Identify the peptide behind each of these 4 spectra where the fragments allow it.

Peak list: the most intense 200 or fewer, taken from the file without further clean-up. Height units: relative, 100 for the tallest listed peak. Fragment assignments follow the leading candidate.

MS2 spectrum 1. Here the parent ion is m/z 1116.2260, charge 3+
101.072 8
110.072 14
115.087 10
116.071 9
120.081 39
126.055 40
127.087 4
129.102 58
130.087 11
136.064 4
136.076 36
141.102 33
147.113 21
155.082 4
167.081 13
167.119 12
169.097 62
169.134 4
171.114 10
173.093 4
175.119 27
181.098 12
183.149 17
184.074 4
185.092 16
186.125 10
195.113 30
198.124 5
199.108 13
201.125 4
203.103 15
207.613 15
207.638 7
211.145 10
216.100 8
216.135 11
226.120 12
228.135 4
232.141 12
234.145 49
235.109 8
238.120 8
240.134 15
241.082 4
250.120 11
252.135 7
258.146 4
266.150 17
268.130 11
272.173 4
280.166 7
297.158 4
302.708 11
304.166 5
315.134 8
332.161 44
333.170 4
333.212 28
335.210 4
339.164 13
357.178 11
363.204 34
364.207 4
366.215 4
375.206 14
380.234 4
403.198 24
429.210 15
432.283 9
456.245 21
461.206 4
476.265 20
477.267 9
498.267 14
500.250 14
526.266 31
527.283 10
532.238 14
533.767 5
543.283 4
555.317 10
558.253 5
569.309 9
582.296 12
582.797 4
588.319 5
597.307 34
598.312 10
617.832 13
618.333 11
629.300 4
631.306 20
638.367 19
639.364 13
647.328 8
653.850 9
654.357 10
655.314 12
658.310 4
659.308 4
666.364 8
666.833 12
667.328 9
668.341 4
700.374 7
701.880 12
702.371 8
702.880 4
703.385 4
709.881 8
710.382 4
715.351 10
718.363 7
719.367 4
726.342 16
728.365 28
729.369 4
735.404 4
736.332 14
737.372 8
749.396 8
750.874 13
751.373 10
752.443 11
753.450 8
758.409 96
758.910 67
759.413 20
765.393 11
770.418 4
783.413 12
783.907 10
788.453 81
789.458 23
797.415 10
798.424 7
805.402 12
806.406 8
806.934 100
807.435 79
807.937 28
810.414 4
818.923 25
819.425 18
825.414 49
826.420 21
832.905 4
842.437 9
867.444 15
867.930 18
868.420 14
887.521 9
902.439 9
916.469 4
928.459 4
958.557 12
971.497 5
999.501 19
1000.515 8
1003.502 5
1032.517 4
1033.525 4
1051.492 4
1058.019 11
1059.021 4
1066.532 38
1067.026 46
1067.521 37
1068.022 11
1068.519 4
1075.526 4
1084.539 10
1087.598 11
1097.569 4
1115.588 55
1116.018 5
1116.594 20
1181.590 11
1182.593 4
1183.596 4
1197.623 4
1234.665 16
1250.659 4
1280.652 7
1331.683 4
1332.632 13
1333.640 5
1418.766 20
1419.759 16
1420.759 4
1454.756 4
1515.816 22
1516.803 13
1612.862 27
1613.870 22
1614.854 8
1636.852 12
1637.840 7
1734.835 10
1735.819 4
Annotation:
129.102 → y1-H2O
130.087 → y1-NH3
136.076 → imm. Y
141.102 → internal PA-CO
147.113 → y1
167.119 → internal PP-CO
169.097 → internal PA
171.114 → internal AV
181.098 → internal PT-H2O
186.125 → internal GK
195.113 → internal PP
199.108 → internal PT
207.638 → y4-H2O++
216.135 → y2-H2O
234.145 → y2
235.109 → internal AY
240.134 → internal APA
258.146 → internal SAV
266.150 → internal PAP
332.161 → internal PAY
333.212 → y3
357.178 → internal PTSA
363.204 → internal PAPP
364.207 → internal PAPP 13C
403.198 → internal PAYA
432.283 → y4
456.245 → internal PTSAV
461.206 → internal PAYE
500.250 → internal PPAYA
526.266 → internal PPPAY
532.238 → internal PAYEA
555.317 → internal PTSAVV
558.253 → internal PPAYE
597.307 → internal PPPAYA
598.312 → internal PPPAYA 13C
617.832 → b13-H3PO4++
618.333 → b13-H3PO4++ 13C
631.306 → b12++
638.367 → b7-H3PO4
655.314 → internal PPPAYE
658.310 → b13-NH3++
666.364 → b14-H3PO4++
666.833 → b13++
701.880 → b15-H3PO4++
709.881 → y14++
710.382 → y14++ 13C
715.351 → b14++
735.404 → b8-H3PO4
736.332 → b7
749.396 → y15-H2O++
750.874 → b15++
751.373 → b15++ 13C
758.409 → y15++
758.910 → y15++ 13C
759.413 → y15++ 13C2
783.413 → b16-H3PO4++
788.453 → y8
789.458 → y8 13C
806.934 → y16++
807.435 → y16++ 13C
807.937 → y16++ 13C2
818.923 → b17-H3PO4++
819.425 → b17-H3PO4++ 13C
842.437 → y17++
867.444 → b18-H3PO4++
867.930 → b17++
887.521 → y9
958.557 → y10
999.501 → y20-NH3++
1087.598 → y11
1181.590 → b24-H3PO4++
1234.665 → b13-H3PO4
1250.659 → y12
1332.632 → b13
1333.640 → b13 13C
1418.766 → y14
1419.759 → y14 13C
1420.759 → y14 13C2
1515.816 → y15
1612.862 → y16
1613.870 → y16 13C
1636.852 → b17-H3PO4
1734.835 → b17
Sequence: SGKKS[Phospho]PAPPPAYAPAYAPPPAYEAVPTSAVVSK
Probability correct: 70%
Other possibilities: S[Phospho]GKKSPAPPPAYAPAYAPPPAYEAVPTSAVVSK (30%)
Localization is not certain.

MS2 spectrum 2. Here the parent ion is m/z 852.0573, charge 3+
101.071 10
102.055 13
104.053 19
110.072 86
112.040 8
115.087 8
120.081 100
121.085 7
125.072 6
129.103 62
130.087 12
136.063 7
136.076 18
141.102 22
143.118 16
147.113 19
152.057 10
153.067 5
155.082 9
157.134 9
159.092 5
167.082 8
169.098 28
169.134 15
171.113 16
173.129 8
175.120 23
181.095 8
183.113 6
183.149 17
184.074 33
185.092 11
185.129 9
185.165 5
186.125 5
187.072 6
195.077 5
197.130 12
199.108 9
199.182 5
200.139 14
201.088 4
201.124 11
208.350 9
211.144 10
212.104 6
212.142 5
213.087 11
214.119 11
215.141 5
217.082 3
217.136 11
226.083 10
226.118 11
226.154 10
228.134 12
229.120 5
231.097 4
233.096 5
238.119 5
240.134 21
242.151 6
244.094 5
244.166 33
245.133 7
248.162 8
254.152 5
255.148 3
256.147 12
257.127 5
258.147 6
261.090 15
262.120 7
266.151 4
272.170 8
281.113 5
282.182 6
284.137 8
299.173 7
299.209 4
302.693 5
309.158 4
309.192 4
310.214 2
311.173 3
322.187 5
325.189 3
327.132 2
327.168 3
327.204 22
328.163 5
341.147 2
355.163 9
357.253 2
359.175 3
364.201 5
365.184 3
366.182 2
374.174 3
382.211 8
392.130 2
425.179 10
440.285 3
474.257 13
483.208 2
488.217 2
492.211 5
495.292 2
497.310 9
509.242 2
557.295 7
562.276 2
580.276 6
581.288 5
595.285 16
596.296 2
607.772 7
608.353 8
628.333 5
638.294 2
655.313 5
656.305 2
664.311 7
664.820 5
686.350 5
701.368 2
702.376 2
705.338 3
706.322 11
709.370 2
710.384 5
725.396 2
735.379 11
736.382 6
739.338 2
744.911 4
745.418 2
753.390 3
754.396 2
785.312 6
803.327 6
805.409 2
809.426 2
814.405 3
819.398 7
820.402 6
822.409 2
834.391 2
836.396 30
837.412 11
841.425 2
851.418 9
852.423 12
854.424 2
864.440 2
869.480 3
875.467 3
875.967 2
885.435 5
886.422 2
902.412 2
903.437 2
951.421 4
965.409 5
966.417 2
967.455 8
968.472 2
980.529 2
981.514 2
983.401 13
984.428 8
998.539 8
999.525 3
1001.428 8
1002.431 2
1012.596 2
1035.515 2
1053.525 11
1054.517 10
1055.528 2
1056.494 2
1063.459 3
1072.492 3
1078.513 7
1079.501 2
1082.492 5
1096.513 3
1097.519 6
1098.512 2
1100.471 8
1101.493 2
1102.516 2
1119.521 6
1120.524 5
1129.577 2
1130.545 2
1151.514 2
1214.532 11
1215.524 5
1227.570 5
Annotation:
101.071 → imm. Q
102.055 → a1
104.053 → imm. M
129.103 → y1-H2O
130.087 → y1-NH3
147.113 → y1
213.087 → b2-H2O
226.154 → y2-H2O
231.097 → b2
244.166 → y2
299.173 → internal IQG
327.204 → y3-H3PO4
359.175 → internal NLM
374.174 → internal LME
392.130 → internal MEM
425.179 → y3
440.285 → y4-H3PO4
488.217 → internal NLME
492.211 → b9-H2O++
497.310 → y5-H3PO4
595.285 → y5
607.772 → b11++
655.313 → b12-H2O++
664.311 → b12++
705.338 → y6-H2O
706.322 → y6-NH3
785.312 → b7-H2O
803.327 → b7
819.398 → p-H3PO4+++
869.480 → y8-H3PO4
967.455 → y8
983.401 → b9-H2O
998.539 → y9-H3PO4
1001.428 → b9
1002.431 → b9 13C
1056.494 → b19-H2O++
1072.492 → a10
1078.513 → y9-H2O
1079.501 → y9-NH3
1082.492 → b10-H2O
1096.513 → y9
1100.471 → b10
1129.577 → y10-H3PO4
1214.532 → b11
1227.570 → y10
Sequence: ETDGERDPTVNLMEMIQGLT[Phospho]PK
Probability correct: 99%
Other possibilities: nothing close
Monoisotopic mass: 2553.1492 Da
Precursor error: +0.3 ppm

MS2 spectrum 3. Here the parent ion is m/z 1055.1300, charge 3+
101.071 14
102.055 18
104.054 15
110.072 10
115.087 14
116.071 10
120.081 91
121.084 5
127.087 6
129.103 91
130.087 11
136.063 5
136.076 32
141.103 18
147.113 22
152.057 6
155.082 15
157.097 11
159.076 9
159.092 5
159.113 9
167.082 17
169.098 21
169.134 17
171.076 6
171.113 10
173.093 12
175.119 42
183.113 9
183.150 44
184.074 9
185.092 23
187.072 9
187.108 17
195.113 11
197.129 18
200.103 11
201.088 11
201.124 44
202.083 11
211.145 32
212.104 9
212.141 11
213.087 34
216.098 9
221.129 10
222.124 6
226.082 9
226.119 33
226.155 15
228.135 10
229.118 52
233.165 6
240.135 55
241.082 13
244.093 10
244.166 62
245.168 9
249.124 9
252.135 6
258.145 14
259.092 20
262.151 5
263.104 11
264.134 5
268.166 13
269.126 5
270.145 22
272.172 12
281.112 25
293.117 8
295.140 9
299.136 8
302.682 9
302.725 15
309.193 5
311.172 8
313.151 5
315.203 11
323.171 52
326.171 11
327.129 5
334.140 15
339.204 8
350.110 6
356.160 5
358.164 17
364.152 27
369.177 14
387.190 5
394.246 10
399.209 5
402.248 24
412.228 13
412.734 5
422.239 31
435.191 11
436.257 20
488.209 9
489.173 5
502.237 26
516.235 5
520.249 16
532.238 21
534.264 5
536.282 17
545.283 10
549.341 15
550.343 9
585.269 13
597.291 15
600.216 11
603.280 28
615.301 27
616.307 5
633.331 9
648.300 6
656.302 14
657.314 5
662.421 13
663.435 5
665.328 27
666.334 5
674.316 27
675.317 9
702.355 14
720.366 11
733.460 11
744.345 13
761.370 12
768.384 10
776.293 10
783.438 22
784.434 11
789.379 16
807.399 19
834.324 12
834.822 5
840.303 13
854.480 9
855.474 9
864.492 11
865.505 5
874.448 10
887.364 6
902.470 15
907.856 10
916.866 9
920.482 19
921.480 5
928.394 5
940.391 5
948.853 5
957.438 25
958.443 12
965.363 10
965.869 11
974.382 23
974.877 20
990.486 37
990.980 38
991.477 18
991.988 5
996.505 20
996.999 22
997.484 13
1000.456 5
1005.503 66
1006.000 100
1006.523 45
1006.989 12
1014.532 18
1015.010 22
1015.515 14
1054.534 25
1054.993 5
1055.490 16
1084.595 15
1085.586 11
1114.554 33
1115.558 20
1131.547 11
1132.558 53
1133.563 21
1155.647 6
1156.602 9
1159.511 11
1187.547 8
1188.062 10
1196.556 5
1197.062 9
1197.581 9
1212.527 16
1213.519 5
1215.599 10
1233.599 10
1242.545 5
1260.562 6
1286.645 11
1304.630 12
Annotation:
101.071 → imm. Q
102.055 → imm. E
104.054 → imm. M
120.081 → imm. F
121.084 → imm. F 13C
136.076 → imm. Y
159.113 → a2
169.098 → b2-H2O
175.119 → y1
187.108 → b2
240.135 → internal AAP
258.145 → internal SIG
262.151 → y2
270.145 → b3-H3PO4
323.171 → internal PPQ
326.171 → internal PDL
334.140 → internal FDA
350.110 → b3-H2O
422.239 → internal PPQV
502.237 → y5-H2O
520.249 → y5
532.238 → b5-H3PO4
536.282 → internal PPQVN
603.280 → b6-H3PO4
633.331 → y6
665.328 → internal PPQVNE
666.334 → internal PPQVNE 13C
674.316 → b7-H3PO4
675.317 → b7-H3PO4 13C
702.355 → y7-H2O
720.366 → y7
789.379 → y8-H2O
807.399 → y8
902.470 → y9-H2O
920.482 → y9
921.480 → y9 13C
1114.554 → y11-H2O
1115.558 → y11-H2O 13C
1132.558 → y11
1133.563 → y11 13C
1187.547 → y22-H2O++
1196.556 → y22++
1197.062 → y22++ 13C
1215.599 → y12-H2O
1233.599 → y12
1286.645 → y13-H2O
Sequence: SVT[Phospho]FDAAPPQVNEYEMATPDLSSIGSNSR
Probability correct: 30%
Other possibilities: S[Phospho]VTFDAAPPQVNEYEMATPDLSSIGSNSR (25%); SVTFDAAPPQVNEYEMAT[Phospho]PDLSSIGSNSR (20%); SVTFDAAPPQVNEY[Phospho]EMATPDLSSIGSNSR (10%)
Localization is not certain.

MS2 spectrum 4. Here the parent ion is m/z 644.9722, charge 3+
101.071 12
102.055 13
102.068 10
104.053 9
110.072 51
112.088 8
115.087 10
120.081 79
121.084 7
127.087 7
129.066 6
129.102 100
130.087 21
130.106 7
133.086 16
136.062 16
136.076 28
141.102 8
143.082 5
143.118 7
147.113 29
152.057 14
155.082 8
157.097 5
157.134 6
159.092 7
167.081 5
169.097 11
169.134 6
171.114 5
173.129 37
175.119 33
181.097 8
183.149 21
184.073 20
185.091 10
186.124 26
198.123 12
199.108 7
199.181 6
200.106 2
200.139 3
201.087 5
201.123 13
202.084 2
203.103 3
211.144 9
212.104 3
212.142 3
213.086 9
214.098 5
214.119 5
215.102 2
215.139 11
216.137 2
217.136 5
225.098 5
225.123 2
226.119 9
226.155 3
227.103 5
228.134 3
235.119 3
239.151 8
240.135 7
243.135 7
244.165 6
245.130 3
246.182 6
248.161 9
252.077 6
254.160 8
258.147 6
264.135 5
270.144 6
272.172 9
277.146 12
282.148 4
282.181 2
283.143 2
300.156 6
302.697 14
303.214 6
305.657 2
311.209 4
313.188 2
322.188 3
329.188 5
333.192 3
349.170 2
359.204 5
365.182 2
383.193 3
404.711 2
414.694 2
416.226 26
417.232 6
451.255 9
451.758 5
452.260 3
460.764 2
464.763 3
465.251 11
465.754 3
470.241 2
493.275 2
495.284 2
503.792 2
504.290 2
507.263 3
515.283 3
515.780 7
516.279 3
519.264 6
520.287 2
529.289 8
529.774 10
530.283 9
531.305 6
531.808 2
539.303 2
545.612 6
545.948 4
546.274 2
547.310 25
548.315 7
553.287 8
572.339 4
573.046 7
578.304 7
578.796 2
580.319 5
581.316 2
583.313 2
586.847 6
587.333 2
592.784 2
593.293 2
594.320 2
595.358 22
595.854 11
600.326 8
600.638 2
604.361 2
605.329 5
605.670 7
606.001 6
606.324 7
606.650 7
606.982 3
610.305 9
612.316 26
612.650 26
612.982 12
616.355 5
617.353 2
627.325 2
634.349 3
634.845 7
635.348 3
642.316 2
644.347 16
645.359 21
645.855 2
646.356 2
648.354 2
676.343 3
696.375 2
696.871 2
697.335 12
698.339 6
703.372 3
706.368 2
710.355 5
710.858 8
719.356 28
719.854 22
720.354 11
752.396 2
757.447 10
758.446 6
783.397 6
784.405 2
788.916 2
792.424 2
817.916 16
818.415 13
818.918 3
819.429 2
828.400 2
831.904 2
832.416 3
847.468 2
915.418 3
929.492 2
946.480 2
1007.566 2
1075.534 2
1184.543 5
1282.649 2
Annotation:
104.053 → imm. M
110.072 → imm. H
112.088 → imm. R-NH3
173.129 → a2
175.119 → y1
200.106 → y4-NH3++
201.123 → b2
270.144 → b3-H3PO4
277.146 → y5++
305.657 → y6++
349.170 → y7++
359.204 → y3
414.694 → y8++
416.226 → y4
417.232 → y4 13C
460.764 → b9-H3PO4++
504.290 → b10-H3PO4++
553.287 → y5
592.784 → y12++
610.305 → y6
612.316 → p-H3PO4+++
612.650 → p-H3PO4+++ 13C
612.982 → p-H3PO4+++ 13C2
697.335 → y7
698.339 → y7 13C
710.355 → b14-H3PO4++
710.858 → b14-H3PO4++ 13C
719.356 → y14++
719.854 → y14++ 13C
720.354 → y14++ 13C2
783.397 → y15++
817.916 → y16-H3PO4++
818.415 → y16-H3PO4++ 13C
818.918 → y16-H3PO4++ 13C2
915.418 → y9
1007.566 → b10-H3PO4
1184.543 → y12
1282.649 → b13-H3PO4
Sequence: SIS[Phospho]KPRPATSMSGHGPSR
Probability correct: 95%
Other possibilities: nothing close
Monoisotopic mass: 1931.9037 Da
Precursor error: -4.6 ppm

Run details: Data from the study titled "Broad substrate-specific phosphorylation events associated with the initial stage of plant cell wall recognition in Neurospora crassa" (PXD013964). Sample: Neurospora crassa. Cleaved with trypsin. The instrument was Q Exactive.